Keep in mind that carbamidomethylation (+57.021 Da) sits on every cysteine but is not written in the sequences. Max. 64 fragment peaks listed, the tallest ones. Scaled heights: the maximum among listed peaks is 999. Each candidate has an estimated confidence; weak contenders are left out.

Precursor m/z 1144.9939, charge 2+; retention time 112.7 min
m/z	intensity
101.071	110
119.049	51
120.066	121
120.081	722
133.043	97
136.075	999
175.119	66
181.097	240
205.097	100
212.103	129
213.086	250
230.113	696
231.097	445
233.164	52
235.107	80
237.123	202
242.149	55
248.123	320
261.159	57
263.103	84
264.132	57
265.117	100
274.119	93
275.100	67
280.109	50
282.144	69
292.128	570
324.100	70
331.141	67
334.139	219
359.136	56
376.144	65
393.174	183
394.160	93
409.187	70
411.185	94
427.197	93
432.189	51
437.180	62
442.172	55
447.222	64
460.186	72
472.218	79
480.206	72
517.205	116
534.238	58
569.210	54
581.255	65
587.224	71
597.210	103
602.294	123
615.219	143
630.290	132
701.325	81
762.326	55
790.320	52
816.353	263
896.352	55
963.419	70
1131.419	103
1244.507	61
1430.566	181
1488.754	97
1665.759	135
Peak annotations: y1 +T at 120.066; y2 +Q at 248.123; y3 +Y at 411.185; b2 +FG at 205.097; b3 +S at 292.128; b5 +YC at 615.219; b10 at 1131.419; b11 +I at 1244.507; b13 +AD at 1430.566; y2-18 at 230.113; y2-17 at 231.097; y3-18 at 393.174; y3-17 at 394.160; y5-18 at 581.255; b3-18 at 274.119; b4-18 at 437.180; b5-18 at 597.210; b8-18 at 896.352; a3 at 264.132; a5 at 587.224; internal FL-28 at 233.164; internal DF-28 at 235.107; internal TY-28 at 237.123; internal GIA at 242.149; internal FL at 261.159; internal DF at 263.103; internal TY at 265.117; internal YC at 324.100; internal CGI at 331.141; internal ADF at 334.139; internal CPT at 359.136; internal TCGI at 432.189; internal IADF at 447.222; internal CPTT at 460.186; internal STYQ at 480.206; internal PTTCG at 517.205; internal PTTCGI at 630.290; imm(Q) at 101.071; imm(F) at 120.081; imm(C(cam)) at 133.043; imm(Y) at 136.075
Possible identities:
  FGSYCPTTCGIADFLSTYQT 0.90
Chemical formula: C101H145N23O34S2
Precursor error: -1.5 ppm
Matched intensity: 76%
Backbone bonds with an ion: 9 of 19
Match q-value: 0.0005
From protein: Fibrinogen gamma chain (FGG, P02679)
Residues: 41-60
Protein's organism: Homo sapiens
Observed mass: 2287.973 Da
Peptide ends: one end was not made by the enzyme
Order taken from the database: F1-G2, Y4-C5, P6-G10, A12-D13, F14-T17

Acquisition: The study covers Mycobacterium tuberculosis and Homo sapiens. Conditions of this sample: extract: FASP tryptic digest. Enzymatic digestion was performed using trypsin. For these measurements the instrument was Q Exactive and fragmentation was done by HCD.